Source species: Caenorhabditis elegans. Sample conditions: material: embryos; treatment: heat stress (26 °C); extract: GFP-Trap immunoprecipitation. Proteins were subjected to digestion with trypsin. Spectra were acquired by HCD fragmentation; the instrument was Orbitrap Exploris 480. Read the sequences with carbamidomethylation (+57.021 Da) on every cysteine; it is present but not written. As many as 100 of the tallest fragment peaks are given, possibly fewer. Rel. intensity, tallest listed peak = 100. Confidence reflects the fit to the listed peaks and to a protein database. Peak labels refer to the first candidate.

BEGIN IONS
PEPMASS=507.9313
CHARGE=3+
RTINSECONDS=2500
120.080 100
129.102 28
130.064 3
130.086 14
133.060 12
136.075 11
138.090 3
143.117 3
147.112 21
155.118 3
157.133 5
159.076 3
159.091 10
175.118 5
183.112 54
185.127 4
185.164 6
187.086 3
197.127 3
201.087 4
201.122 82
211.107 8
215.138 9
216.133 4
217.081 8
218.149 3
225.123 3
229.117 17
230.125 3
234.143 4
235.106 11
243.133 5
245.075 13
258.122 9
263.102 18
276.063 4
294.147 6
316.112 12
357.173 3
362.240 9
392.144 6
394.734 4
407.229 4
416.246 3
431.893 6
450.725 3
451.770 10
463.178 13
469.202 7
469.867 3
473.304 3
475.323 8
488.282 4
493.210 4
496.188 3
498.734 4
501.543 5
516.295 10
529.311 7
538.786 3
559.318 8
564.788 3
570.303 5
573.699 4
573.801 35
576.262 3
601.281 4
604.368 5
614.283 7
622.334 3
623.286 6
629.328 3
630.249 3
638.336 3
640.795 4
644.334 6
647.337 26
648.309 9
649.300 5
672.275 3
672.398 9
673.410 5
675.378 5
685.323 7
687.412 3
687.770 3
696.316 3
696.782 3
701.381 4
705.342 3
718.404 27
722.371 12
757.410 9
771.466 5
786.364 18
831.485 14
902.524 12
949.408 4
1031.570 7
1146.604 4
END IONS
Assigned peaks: 120.08 immonium F, 129.10 y1-18, 130.09 y1-17, 147.11 y1, 157.13 internal AI-28, 185.13 internal AI, 201.09 internal EA, 201.12 a2, 211.11 b2-18, 215.14 internal EL-28, 216.13 internal SK, 217.08 internal DE-28, 225.12 internal EL-18, 229.12 b2, 235.11 internal FD-28, 243.13 internal EL, 245.08 internal DE, 263.10 internal FD, 316.11 internal DEA, 357.17 internal INE, 362.24 y3, 392.14 internal FDE, 416.25 y7^2, 431.89 y11^3, 451.77 y8^2, 463.18 internal FDEA, 475.32 y4, 516.30 y9^2, 564.79 y10-18^2, 573.80 y10^2, 604.37 y5, 638.34 y11-18^2, 647.34 y11^2, 701.38 y6-17, 718.40 y6, 786.36 b7-18, 831.49 y7, 902.52 y8, 1031.57 y9, 1146.60 y10
Match: EVFDEAINELSKK
Conf.: 98%
PTMs: none
Chemical formula: C67H108N16O24
Calculated mass: 1520.7722 Da
Precursor mass error: -0.1 ppm
Share of listed intensity explained: 63%
Bonds covered: 10 of 12
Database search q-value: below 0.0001
Precursor neutral mass: 1520.772 Da
Residues whose order the peaks leave open: E1-V2, S11-K12